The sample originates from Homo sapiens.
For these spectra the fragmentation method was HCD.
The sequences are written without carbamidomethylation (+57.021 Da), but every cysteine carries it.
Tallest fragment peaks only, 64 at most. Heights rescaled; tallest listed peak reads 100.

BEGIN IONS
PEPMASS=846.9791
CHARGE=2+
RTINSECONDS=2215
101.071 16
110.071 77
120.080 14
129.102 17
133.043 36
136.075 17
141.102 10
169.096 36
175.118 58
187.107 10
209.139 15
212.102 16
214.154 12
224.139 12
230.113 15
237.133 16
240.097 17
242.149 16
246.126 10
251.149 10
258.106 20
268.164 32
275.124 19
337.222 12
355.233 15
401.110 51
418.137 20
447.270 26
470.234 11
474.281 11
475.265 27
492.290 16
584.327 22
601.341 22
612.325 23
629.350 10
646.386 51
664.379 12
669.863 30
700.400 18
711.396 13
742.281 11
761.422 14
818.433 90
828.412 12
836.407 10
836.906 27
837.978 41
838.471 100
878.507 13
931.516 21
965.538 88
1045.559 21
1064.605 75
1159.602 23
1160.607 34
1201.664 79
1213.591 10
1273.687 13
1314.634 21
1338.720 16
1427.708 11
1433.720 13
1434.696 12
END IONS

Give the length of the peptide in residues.
It has 15 residues.

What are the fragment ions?
175.118 y1+ +R, 664.379 y6+, 878.507 y8+ +TL, 965.538 y9+ +S, 1064.605 y10+ +V, 1201.664 y11+ +H, 601.341 y11++, 1338.720 y12+ +H, 669.863 y12++, 242.149 b2+ +QL, 355.233 b3+ +L, 492.290 b4+ +H, 629.350 b5+ +H, 224.139 b2-H2O+, 337.222 b3-H2O+, 474.281 b4-H2O+, 475.265 b4-NH3+, 612.325 b5-NH3+, 711.396 b6-NH3+, 101.071 a1+, 214.154 a2+, 837.978 parent-H2O++, 838.471 parent-NH3++, 169.096 int(VS-H2O), 187.107 int(VS), 209.139 int(HV-CO), 237.133 int(HV), 251.149 int(LH), 275.124 int(HH), 110.071 H immonium, 120.080 F immonium

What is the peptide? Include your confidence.
1) QLLHHVSTLAAFTVR - confident, 99%
Likely co-fragmented peptide: QECLNNIGDASSLIR (2+), giving 258.106 b2+, 418.137 b3+, 646.386 y6+, 818.433 y8+, 931.516 y9+, 1045.559 y10+, 1159.602 y11+